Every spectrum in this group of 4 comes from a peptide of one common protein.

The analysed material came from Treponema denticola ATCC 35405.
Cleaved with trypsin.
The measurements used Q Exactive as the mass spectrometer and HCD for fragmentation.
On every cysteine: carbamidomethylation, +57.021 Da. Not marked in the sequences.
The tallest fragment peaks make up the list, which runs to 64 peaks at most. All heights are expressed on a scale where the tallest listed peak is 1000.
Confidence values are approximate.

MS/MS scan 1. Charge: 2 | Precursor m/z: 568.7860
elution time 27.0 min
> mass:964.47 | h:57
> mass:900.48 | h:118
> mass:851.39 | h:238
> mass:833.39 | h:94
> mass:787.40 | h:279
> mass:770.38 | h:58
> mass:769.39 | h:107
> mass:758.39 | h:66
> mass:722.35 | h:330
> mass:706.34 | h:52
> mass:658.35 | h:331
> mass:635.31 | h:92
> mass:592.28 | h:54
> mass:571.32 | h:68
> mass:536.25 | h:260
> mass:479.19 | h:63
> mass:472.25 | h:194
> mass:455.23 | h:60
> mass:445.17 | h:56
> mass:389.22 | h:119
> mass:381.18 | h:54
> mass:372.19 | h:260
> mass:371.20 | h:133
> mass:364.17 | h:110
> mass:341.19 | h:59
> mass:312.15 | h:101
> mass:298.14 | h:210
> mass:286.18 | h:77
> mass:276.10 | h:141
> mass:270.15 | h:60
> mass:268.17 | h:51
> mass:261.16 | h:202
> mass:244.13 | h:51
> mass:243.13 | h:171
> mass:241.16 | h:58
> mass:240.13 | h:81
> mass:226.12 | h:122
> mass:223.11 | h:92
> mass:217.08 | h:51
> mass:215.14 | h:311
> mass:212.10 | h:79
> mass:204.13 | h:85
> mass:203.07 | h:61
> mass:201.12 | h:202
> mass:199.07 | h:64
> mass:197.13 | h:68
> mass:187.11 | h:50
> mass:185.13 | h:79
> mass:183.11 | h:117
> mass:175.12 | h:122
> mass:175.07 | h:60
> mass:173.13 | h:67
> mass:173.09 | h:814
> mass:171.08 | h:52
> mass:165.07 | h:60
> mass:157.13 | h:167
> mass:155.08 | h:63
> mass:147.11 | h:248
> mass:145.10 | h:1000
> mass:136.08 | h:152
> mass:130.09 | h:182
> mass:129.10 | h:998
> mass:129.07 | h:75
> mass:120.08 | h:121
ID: TAIESVM[Oxidation]QNK
Match confidence: very strong, 99%
Peak annotations: a(2) 145.10, y(1)-18 129.10, b(2) 173.09, y(6)-64 658.35, y(6) 722.35, internal IE-28 215.14, y(7)-64 787.40, y(3)-17 372.19, y(4) 536.25, y(1) 147.11, y(7) 851.39, y(2) 261.16, y(4)-64 472.25, y(1)-17 130.09, internal IE 243.13, internal AI-28 157.13, internal M[Oxidation]Q 276.10, y(3)-18 371.20, y(3) 389.22, y(8)-64 900.48, y(7)-18 833.39, y(5) 635.31, internal AI 185.13, b(3) 286.18, y(5)-64 571.32, internal ES-18 199.07, b(2)-18 155.08, y(8) 964.47, internal ES 217.08, y(2)-17 244.13, b(3)-18 268.17, internal SV 187.11

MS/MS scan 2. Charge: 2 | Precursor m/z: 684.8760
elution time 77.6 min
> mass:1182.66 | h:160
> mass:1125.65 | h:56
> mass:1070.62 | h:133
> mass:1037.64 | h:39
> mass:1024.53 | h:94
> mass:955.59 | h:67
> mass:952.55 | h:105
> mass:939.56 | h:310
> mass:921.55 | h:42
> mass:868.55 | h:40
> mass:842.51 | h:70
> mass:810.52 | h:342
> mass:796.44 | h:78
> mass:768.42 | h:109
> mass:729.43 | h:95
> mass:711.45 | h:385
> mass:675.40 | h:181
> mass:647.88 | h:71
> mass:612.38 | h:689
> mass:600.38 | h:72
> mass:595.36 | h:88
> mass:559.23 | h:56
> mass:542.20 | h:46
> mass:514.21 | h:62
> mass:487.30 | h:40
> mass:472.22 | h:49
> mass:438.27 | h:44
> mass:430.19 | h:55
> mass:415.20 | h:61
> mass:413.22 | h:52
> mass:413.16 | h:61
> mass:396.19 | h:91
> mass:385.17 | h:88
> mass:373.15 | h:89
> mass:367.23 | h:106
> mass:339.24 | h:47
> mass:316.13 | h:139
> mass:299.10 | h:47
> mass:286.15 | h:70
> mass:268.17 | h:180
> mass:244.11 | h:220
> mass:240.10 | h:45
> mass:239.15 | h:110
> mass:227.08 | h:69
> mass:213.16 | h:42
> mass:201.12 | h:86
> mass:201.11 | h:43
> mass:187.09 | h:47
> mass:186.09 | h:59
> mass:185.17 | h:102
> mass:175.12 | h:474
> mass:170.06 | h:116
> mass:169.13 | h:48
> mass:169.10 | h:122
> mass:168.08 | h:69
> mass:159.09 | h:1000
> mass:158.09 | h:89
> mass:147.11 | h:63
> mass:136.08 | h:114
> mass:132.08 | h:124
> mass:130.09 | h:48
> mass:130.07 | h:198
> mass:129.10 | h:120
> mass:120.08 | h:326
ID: WGWEVVPAVVAR
Match confidence: very strong, 99%
Peak annotations: imm W 159.09, y(6) 612.38, y(1) 175.12, y(7) 711.45, y(8) 810.52, y(9) 939.56, b(2) 244.11, internal VPA 268.17, y(11) 1182.66, internal WE 316.13, internal PA 169.10, internal VVPA 367.23, b(9) 1024.53, y(1)-17 158.09, internal GWE 373.15, y(6)-17 595.36, internal WEV 415.20, y(10) 1125.65, b(4) 559.23, b(3) 430.19, internal GWEV 472.22, y(9)-18 921.55

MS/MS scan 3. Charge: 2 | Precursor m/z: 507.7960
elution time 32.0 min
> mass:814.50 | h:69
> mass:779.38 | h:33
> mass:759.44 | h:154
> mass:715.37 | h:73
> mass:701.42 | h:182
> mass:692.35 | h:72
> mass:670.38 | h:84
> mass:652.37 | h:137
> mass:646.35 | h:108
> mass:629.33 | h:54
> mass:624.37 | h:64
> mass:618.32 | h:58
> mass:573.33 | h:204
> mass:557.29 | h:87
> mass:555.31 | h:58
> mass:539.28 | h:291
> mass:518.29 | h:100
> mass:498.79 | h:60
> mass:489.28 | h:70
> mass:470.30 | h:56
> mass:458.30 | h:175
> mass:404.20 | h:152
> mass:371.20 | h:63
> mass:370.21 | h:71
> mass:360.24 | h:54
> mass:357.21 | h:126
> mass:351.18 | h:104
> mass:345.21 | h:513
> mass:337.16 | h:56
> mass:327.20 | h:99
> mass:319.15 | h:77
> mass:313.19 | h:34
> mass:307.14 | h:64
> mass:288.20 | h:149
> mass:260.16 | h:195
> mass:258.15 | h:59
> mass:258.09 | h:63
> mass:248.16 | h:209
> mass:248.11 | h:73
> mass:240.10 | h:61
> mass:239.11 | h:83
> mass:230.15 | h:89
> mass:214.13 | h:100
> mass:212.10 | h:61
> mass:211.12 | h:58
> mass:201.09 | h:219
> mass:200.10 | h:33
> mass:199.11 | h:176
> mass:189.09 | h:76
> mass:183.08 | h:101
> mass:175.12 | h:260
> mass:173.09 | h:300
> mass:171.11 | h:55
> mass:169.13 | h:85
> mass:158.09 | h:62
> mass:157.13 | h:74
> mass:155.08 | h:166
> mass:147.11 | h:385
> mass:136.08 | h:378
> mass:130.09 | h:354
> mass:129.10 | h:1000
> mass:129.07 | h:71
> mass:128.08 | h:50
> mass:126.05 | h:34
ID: EALKDLPTK
Match confidence: very strong, 99%
Peak annotations: y(1)-18 129.10, y(3) 345.21, y(1) 147.11, y(1)-17 130.09, a(2) 173.09, b(5)-18 539.28, b(2) 201.09, y(2) 248.16, y(5) 573.33, y(6) 701.42, internal PT 199.11, y(4) 458.30, b(6)-18 652.37, internal LKD 357.21, b(2)-18 183.08, y(3)-18 327.20, y(2)-18 230.15, b(5) 557.29, b(6) 670.38, y(7) 814.50, precursor-18^2 498.79, y(5)-18 555.31, internal LKDL 470.30, internal PT-28 171.11
Probable co-eluting peptide: VRDWYSPEEGKR (3+, m/z 507.92): y(1) 175.12, y(3) 360.24, b(3) 371.20, y(4) 489.28, y(5) 618.32, y(6) 715.37

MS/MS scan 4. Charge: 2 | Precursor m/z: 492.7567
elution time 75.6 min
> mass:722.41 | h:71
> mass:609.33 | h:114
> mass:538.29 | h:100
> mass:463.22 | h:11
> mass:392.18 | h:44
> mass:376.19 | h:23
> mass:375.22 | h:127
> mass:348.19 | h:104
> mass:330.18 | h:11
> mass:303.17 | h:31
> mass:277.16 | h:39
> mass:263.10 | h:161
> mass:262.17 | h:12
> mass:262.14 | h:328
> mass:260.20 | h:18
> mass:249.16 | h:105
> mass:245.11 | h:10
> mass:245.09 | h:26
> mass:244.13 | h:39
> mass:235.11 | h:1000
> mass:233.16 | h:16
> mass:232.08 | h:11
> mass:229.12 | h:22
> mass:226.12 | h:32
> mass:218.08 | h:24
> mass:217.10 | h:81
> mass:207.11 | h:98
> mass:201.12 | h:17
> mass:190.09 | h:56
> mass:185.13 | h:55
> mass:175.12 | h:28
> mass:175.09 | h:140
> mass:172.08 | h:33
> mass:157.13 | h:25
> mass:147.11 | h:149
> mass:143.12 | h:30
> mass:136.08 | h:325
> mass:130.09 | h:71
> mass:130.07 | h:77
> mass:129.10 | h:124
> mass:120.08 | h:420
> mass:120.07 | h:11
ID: DFLAYIDK
Match confidence: very strong, 99%
Peak annotations: a(2) 235.11, imm F 120.08, y(2) 262.14, imm Y 136.08, b(2) 263.10, y(1) 147.11, y(3) 375.22, y(1)-18 129.10, y(5) 609.33, internal YI-28 249.16, a(3) 348.19, y(4) 538.29, y(6) 722.41, y(1)-17 130.09, internal LA 185.13, internal YID 392.18, y(2)-18 244.13, internal YI 277.16, b(2)-18 245.09, internal LA-28 157.13, b(3) 376.19, internal ID 229.12, internal ID-28 201.12, internal AYID 463.22, y(2)-17 245.11

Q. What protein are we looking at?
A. MlrC family protein (TDE_1696, Q73M15).

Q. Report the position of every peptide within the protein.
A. WGWEVVPAVVAR (55-66), DFLAYIDK (84-91), TAIESVMQNK (291-300), EALKDLPTK (333-341).

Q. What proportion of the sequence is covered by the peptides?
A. They cover 39 of 493 residues (8%).